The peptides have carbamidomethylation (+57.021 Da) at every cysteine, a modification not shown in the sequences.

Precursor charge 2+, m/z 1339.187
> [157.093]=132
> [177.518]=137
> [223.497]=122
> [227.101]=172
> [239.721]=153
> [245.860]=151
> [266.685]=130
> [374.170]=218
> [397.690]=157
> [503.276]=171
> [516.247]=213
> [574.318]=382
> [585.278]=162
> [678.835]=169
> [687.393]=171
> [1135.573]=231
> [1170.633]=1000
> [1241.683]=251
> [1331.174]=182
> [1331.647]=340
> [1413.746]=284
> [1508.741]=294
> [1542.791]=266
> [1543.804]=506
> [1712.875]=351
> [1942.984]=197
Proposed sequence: YKPEFAASAGIEATAPETGVIAQEVK
Confidence: 90%
Also possible: -
PTMs: none
Theoretical neutral mass: 2676.3647 Da
Explained intensity: 53%
Protein match: Myelin regulatory factor (MYRF, Q9Y2G1)
Location: 617-642
Taxon: Homo sapiens
Peak annotations: 227.101 -> int. PE; 374.170 -> int. PEF; 503.276 -> y4; 574.318 -> y5; 687.393 -> y6; 1135.573 -> b11; 1170.633 -> y11; 1241.683 -> y12; 1413.746 -> y14; 1542.791 -> y15; 1712.875 -> y17

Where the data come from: Species: Homo sapiens. Sample conditions: material: retinal pigment epithelium, organelle-enriched fraction; clinical group: early AMD (Minnesota Grading System stage 2). Protease used: trypsin. Recorded on Orbitrap Fusion Lumos.